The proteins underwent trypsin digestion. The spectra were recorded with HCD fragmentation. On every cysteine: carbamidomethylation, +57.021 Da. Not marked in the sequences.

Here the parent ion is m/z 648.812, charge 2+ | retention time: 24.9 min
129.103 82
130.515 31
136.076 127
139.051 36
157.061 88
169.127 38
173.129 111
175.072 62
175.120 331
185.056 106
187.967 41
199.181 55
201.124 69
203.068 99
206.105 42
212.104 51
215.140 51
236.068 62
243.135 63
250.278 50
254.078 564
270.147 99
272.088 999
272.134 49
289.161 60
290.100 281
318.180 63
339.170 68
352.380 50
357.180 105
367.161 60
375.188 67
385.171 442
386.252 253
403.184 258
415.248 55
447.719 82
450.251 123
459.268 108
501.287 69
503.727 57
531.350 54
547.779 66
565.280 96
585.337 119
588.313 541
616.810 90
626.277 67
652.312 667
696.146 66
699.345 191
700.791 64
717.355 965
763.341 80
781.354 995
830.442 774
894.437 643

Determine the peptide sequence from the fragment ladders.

The precursor at m/z 648.812 with charge 2+ has a neutral mass of 1295.609 Da.

y series | from C-terminus | start H2O + H+ (19.018):
y1 175.120: +156.102 = R
y3 450.251: +275.131 = a gap that fits F + Q, or K + M(+15.99) (order open)
y4 565.280: +115.029 = D
y5 652.312: +87.032 = S
y6 781.354: +129.042 = E
y7 894.437: +113.083 = L/I
Remaining mass between the last y ion and MH+: 402.18 = an unassigned stretch

The b-ion series, read from the N-terminus, with a start of 1.007 (one proton):
b2 203.068: +202.061 = a gap that fits A + M, or D + S (order open)
b3 290.100: +87.032 = S
b4 403.184: +113.084 = L/I

Result: <202.061>SLLESD<275.131>R, incomplete where a mass is shown. Mass does not tell L from I, so L stands for either.

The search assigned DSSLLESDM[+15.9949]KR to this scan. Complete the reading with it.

202.061 = DS (calculated 202.059)
275.131 = M[+15.9949]K (calculated 275.130)
Total: 1295.603 Da calculated, 1295.609 Da from the precursor.

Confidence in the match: 99%
Identified fragments: 175.120: y1; 450.251: y3; 565.280: y4; 652.312: y5; 781.354: y6; 894.437: y7; 447.719: y7++; 547.779: y9++; 203.068: b2; 290.100: b3; 403.184: b4; 386.252: y3-CH4SO; 588.313: y5-CH4SO; 717.355: y6-CH4SO; 763.341: y6-H2O; 830.442: y7-CH4SO; 185.056: b2-H2O; 272.088: b3-H2O; 385.171: b4-H2O; 175.072: a2; 375.188: a4; 616.810: precursor-CH4SO++; 173.129: int. SL-CO; 201.124: int. SL; 215.140: int. LE-CO; 243.135: int. LE